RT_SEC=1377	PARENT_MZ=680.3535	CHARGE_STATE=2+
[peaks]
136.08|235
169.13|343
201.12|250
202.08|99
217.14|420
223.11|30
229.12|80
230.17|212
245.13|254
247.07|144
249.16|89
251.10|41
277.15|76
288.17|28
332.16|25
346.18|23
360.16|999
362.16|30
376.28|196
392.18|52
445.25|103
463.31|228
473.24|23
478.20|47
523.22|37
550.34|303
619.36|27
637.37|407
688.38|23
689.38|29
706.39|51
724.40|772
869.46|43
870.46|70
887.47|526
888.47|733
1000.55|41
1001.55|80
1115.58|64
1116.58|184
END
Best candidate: LMDIYSSSSK[TMT6plex] (prob. 99%)
Modified residues: a TMT 6/10/11-plex tag on K10
Precursor error: -2.2 ppm
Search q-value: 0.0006
Measured neutral mass: 1358.692 Da
Identified fragments:
  360.16 b3
  724.40 y5
  887.47 y6
  217.14 a2
  637.37 y4
  550.34 y3
  245.13 b2
  201.12 internal DI-CO
  136.08 Imm-Y
  463.31 y2
  230.17 cleaved tag
  376.28 y1
  247.07 internal MD
  445.25 a4
  249.16 internal IY-CO
  229.12 internal DI
  277.15 internal IY
  1115.58 y8
  392.18 internal DIY
  706.39 y5-H2O
  869.46 y6-H2O
  251.10 internal YS
  1000.55 y7
  523.22 internal MDIY
  223.11 internal YS-CO
  619.36 y4-H2O
  332.16 a3
  473.24 b4

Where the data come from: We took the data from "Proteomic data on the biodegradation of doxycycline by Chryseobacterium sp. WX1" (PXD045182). Sample source (organism): Chryseobacterium sp. P567. Protein digestion was performed with trypsin. Spectra were acquired by HCD fragmentation; the instrument was Orbitrap Exploris 480.